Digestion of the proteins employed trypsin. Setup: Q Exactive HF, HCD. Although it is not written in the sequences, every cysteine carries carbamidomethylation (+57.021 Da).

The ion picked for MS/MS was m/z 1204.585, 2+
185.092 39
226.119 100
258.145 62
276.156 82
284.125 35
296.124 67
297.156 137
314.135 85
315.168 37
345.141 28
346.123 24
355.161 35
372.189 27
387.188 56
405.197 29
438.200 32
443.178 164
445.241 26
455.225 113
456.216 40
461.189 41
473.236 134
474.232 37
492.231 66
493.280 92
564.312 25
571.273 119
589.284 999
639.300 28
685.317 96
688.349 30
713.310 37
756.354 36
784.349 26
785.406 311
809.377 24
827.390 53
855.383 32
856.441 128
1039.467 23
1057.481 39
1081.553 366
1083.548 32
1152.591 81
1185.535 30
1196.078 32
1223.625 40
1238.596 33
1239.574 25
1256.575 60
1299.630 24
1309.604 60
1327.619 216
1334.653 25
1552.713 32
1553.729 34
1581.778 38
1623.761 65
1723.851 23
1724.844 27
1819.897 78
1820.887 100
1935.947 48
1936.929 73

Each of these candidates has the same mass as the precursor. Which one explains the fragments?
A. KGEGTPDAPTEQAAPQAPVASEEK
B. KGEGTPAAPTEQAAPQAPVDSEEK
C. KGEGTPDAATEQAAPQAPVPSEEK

It's C: KGEGTPDAATEQAAPQAPVPSEEK. Matched b and y ions per candidate: 10 for A, 8 for B and 26 for C.

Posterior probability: 99%
What each peak is: 185.092 int(PS), 226.119 int(PQ), 258.145 y2-H2O, 276.156 y2, 284.125 int(PDA), 296.124 int(TPD-H2O), 297.156 b3-H2O, 314.135 int(TPD), 315.168 b3, 345.141 int(GEGT), 346.123 int(SEE), 355.161 b4-NH3, 372.189 b4, 387.188 y3-H2O, 405.197 y3, 443.178 int(PSEE), 445.241 a5, 455.225 b5-H2O, 473.236 b5, 492.231 y4, 493.280 int(PQAPV), 571.273 y5-H2O, 589.284 y5, 639.300 int(PVPSEE), 685.317 b7, 688.349 y6, 756.354 b8, 785.406 y7, 809.377 b9-H2O, 827.390 b9, 856.441 y8, 1039.467 b11-H2O, 1057.481 b11, 1081.553 y10, 1152.591 y11, 1185.535 b12, 1196.078 precursor-NH3 2+, 1223.625 y12, 1256.575 b13, 1309.604 b14-H2O, 1327.619 b14, 1334.653 y13-NH3, 1552.713 b16, 1553.729 b16 isotope, 1581.778 y15, 1623.761 b17, 1723.851 y17, 1724.844 y17 isotope, 1819.897 b19, 1820.887 b19 isotope, 1935.947 y19